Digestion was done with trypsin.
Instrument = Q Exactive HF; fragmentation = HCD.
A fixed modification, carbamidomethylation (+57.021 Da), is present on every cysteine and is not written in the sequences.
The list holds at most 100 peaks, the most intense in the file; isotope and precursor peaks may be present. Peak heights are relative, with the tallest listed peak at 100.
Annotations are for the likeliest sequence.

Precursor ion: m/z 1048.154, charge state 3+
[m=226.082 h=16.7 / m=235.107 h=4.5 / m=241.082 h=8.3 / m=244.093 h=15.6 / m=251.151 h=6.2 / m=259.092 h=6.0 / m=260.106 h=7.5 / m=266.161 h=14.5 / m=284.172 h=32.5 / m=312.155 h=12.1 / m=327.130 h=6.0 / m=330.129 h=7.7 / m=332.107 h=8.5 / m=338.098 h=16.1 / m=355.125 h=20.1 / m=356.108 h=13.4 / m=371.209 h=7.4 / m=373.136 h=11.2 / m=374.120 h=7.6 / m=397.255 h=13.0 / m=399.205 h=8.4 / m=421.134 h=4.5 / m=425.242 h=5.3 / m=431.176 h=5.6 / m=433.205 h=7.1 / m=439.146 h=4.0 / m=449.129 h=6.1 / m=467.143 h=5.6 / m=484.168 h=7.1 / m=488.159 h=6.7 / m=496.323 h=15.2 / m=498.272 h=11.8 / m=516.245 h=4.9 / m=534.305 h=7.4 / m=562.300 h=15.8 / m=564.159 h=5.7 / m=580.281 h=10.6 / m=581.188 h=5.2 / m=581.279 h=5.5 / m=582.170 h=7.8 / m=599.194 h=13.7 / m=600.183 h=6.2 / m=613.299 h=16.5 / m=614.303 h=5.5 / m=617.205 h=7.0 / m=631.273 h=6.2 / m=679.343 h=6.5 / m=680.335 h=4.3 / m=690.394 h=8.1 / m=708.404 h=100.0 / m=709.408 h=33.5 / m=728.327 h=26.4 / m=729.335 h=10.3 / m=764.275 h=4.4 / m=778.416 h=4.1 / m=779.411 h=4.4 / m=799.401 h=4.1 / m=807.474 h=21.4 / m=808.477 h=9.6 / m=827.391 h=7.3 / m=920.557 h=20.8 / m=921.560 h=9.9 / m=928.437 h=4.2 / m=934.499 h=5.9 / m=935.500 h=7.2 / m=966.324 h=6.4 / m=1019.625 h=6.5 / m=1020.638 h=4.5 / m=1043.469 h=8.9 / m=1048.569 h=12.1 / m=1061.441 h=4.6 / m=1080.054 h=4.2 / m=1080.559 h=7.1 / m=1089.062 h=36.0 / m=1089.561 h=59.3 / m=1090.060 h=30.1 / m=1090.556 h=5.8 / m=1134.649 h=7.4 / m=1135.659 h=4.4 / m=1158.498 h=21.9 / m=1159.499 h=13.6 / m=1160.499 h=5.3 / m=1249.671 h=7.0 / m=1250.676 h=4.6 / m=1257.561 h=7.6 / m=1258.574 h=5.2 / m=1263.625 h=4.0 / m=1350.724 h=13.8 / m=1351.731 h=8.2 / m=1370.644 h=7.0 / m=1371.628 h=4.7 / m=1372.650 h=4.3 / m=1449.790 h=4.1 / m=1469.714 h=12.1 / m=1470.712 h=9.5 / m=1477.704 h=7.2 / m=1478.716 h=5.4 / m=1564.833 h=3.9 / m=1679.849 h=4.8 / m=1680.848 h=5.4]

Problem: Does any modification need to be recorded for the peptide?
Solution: No, none to report.

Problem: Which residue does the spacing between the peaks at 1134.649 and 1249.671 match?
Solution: The difference is 115.022, which corresponds to aspartate (D), residue mass 115.027.

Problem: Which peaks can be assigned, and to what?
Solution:
284.172  y2+ +HK
397.255  y3+ +L
496.323  y4+ +V
708.404  y6+ +PD
807.474  y7+ +V
920.557  y8+ +L
1019.625  y9+ +V
1134.649  y10+ +D
1249.671  y11+ +D
1350.724  y12+ +T
1449.790  y13+ +V
1564.833  y14+ +D
1679.849  y15+ +D
1089.062  y20++
1263.625  y23++ +FSD
244.093  b2+ +EN
373.136  b3+ +E
617.205  b5+ +ED
764.275  b6+ +F
966.324  b8+ +SD
266.161  y2-H2O+
690.394  y6-H2O+
1080.054  y20-H2O++
226.082  b2-H2O+
355.125  b3-H2O+
356.108  b3-NH3+
484.168  b4-H2O+
599.194  b5-H2O+
600.183  b5-NH3+
235.107  FS internal
241.082  EE-H2O internal
251.151  LH internal
259.092  EE internal
312.155  VPD internal
330.129  VDD internal
332.107  TDD internal
374.120  EED internal
399.205  PPGF internal
425.242  LVPD internal
431.176  DDVT internal
488.159  NEED internal
498.272  PPGFV internal
516.245  PGFVD internal
562.300  PDVLH internal
613.299  PPGFVD internal
631.273  PGFVDD internal
614.303  PPGFVD internal isotope
709.408  y6+ isotope
808.477  y7+ isotope
921.560  y8+ isotope
1080.559  y20-H2O++ isotope
1089.561  y20++ isotope
1090.060  y20++ 2nd isotope
1090.556  y20++ 3rd isotope
1135.659  y10+ isotope
1250.676  y11+ isotope
1351.731  y12+ isotope
1680.848  y15+ isotope

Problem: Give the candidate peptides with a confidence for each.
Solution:
  ENEEDFSDPPGFVDDVTDDVLVPDVLHK [0.99]
Further peaks fit a co-eluting peptide: GMAMNLDVDNVGVVVFGNDK (2+), giving b3+ 260.106, y4+ 433.205, y6+ 679.343, y9+ 934.499, b10+ 1061.441